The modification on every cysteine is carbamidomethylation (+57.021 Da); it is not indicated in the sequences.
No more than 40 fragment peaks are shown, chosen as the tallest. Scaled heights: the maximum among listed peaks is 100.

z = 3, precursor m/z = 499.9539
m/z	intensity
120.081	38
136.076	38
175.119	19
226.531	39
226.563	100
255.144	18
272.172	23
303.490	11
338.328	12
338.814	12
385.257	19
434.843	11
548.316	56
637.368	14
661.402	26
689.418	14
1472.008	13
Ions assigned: F immonium (120.081), Y immonium (136.076), y(1) (175.119), y(2)-NH3 (255.144), y(2) (272.172), y(3) (385.257), y(4) (548.316), b(5) (637.368), y(5) (661.402)
Ranked matches:
#1 KIFTFAELYLPR	firm
Modifications: none | Molecular formula: C74H112N16O17 | Precursor mass error: +0.5 ppm | Bond coverage: 6 of 11

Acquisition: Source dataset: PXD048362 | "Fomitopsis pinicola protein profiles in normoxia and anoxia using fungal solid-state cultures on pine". Sample from Fomitopsis pinicola. enzyme=trypsin. The mass spectrometer was Orbitrap Exploris 480.